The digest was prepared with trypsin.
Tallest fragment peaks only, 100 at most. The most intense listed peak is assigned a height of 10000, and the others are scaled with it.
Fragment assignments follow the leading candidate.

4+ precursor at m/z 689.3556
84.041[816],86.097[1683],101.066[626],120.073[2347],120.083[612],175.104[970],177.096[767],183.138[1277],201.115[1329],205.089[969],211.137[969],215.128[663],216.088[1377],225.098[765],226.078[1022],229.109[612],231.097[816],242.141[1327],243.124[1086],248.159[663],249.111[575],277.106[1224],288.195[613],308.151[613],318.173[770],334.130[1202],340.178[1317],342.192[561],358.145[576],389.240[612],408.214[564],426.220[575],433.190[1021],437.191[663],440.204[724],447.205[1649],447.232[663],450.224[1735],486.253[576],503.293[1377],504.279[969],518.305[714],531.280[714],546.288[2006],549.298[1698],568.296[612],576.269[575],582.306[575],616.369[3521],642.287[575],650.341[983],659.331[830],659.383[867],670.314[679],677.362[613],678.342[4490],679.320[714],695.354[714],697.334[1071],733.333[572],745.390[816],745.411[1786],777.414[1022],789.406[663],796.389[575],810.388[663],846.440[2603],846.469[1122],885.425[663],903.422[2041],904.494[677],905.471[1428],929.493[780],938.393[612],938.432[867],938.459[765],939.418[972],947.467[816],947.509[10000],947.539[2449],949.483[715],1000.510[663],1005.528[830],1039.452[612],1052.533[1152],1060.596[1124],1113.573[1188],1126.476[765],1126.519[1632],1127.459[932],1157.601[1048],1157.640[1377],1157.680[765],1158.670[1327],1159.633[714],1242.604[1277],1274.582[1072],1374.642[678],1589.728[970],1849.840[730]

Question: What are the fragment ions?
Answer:
- y4, 503.29
- y5 +L, 616.37
- y6 +E, 745.41
- y7 +T, 846.47
- y8 +T, 947.51
- y9 +I, 1060.60
- y10 +P, 1157.64
- b3 +LGF, 318.17
- b4 +E, 447.23
- b5 +V, 546.29
- b6 +L, 659.38
- b8 +ED, 903.42
- b9 +P, 1000.51
- b10 +L, 1113.57
- b11 +E, 1242.60
- y8-H2O, 929.49
- b8-H2O, 885.43
- Imm-L/I, 86.10
- Imm-F, 120.08

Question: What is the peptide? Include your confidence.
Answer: {"LGFEVLEDPLELQNPITTELNTLR": "99%"}

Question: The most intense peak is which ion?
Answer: The peak at m/z 947.509 is the ion y8, which here means the last 8 residues (TTELNTLR), charge 1+.

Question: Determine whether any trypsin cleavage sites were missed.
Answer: None present.